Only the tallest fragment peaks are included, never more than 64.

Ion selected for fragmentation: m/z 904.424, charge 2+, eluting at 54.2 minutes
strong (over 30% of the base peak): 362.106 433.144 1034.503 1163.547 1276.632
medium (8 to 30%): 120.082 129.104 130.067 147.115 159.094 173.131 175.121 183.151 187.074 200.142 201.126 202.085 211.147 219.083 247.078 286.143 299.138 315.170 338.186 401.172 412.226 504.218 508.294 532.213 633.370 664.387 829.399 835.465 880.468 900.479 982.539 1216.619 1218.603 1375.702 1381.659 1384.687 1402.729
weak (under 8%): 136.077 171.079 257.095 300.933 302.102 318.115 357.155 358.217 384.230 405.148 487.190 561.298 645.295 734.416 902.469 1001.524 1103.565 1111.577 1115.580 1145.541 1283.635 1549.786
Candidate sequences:
1) DMDAVLEN[-17.0265]GSEGVGLYR (prob. 0.75)
Precursor neutral mass: 1806.833 Da
Fragment matches: y1 (175.12); y2 (338.19); y4 (508.29); y6 (664.39); y8 (880.47); y10 (1034.50); y11 (1163.55); y12 (1276.63); y13 (1375.70); b2 (247.08); b3 (362.11); b4 (433.14); b5 (532.21); b6 (645.30); y11-H2O (1145.54); a2 (219.08); a4 (405.15); a5 (504.22); internal-DA (187.07); internal-DAV (286.14); internal-MDA (318.12); imm. Y (136.08)

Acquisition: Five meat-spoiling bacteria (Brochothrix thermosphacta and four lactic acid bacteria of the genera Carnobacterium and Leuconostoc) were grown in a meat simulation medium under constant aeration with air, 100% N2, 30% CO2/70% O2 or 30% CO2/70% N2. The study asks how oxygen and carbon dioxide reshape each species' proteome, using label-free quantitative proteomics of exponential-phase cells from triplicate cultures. Conditions of this sample: material: bacterial cells; medium: meat simulation medium; time: exponential growth phase. The peptides result from digestion with trypsin. Instrument used: Q Exactive HF-X. Fragmentation used: HCD.